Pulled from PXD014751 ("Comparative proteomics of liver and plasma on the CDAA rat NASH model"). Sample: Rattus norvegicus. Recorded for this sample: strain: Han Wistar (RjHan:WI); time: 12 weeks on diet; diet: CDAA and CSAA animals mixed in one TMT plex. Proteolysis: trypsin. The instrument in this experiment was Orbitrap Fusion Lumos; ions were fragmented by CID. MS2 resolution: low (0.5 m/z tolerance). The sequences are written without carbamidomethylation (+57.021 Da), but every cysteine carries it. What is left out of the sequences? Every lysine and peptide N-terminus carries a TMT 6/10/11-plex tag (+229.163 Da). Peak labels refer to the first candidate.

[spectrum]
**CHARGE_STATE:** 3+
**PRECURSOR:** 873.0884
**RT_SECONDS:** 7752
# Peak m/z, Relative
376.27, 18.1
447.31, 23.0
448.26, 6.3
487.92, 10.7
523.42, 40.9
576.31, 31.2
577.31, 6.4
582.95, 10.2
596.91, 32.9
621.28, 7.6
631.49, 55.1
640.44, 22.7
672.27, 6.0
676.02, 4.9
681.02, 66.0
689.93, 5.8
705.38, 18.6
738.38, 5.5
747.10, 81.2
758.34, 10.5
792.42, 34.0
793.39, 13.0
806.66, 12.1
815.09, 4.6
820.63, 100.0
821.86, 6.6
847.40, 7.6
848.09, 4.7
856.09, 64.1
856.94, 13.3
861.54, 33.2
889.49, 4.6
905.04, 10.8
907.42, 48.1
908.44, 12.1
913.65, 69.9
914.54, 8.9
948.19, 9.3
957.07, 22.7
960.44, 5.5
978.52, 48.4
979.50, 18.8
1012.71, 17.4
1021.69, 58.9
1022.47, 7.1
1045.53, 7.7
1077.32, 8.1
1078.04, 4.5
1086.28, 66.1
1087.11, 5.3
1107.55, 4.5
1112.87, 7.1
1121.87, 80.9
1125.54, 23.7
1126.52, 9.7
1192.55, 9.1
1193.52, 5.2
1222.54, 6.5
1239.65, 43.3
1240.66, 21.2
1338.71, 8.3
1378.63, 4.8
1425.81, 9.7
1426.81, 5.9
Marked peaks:
  376.27 y1
  447.31 y2
  576.31 y3
  705.38 y4
  792.42 y5
  907.42 y6
  978.52 y7
  1125.54 y8
  1239.65 y9
  1338.71 y10
  1425.81 y11
  621.28 b3
  758.34 b4
  487.92 b6++
  1045.53 b7
  523.42 b7++
  1192.55 b8
  596.91 b8++
  640.44 b9++
  1378.63 b10
  689.93 b10++
  747.10 b11++
  820.63 b12++
  856.09 b13++
  913.65 b14++
  957.07 b15++
  1021.69 b16++
  1086.28 b17++
  1121.87 b18++
  889.49 y6-H2O
  960.44 y7-H2O
  1107.55 y8-H2O
  1222.54 y9-NH3
  631.49 b9-H2O++
  681.02 b10-H2O++
  948.19 b15-H2O++
  1012.71 b16-H2O++
  448.26 y2 13C
  577.31 y3 13C
  793.39 y5 13C
  908.44 y6 13C
  979.50 y7 13C
  1126.52 y8 13C
  1193.52 b8 13C
  1240.66 y9 13C
  1426.81 y11 13C
Peptide matches:
1) NNYHSEAFSVNFADSEEAK | 0.99
PTMs: only the fixed ones | Elemental formula: C109[13C]8H171N27[15N]2O39 | Theoretical neutral mass: 2616.2498 Da | Precursor mass error: -2.5 ppm | Share of listed intensity explained: 89% | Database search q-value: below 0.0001 | Order not shown by the fragments: N1-Y3, S5-E6